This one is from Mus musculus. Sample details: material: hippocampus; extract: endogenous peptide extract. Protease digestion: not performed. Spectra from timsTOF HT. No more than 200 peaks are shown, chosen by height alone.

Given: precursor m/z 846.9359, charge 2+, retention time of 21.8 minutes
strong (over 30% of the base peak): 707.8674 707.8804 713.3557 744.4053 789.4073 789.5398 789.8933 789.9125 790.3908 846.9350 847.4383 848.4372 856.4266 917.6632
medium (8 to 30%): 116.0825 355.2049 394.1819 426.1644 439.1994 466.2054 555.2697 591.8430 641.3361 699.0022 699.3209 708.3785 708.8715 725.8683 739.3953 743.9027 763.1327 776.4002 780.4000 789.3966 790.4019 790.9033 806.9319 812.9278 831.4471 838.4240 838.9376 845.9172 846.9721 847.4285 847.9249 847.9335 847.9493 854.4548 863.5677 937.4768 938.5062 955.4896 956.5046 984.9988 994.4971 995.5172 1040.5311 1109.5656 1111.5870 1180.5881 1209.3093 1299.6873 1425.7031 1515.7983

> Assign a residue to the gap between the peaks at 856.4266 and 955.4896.
The observed gap, 99.0630, agrees with the residue mass of valine (V), 99.0684.

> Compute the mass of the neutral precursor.
It is 1691.857 Da, since (m/z − 1.00728) × 2 gives that value.

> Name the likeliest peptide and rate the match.
APVSTGAGGGTVLAKM(ox)YP
Posterior probability: 99%

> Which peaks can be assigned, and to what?
426.16 (y3+), 938.51 (y8+), 995.52 (y9+), 1109.57 (y11+), 1180.59 (y12+), 1425.70 (y15+), 713.36 (y15++), 641.34 (b8+), 856.43 (b11+), 955.49 (b12+), 707.87 (b16++), 789.41 (b17++), 937.48 (b12-H2O+), 780.40 (b17-H2O++), 838.42 (prec-NH3++), 846.94 (prec++), 439.20 (int KM(ox)Y), 789.91 (b17++ isotope), 847.44 (prec++ isotope), 847.93 (prec++ 2nd isotope), 848.44 (prec++ 3rd isotope)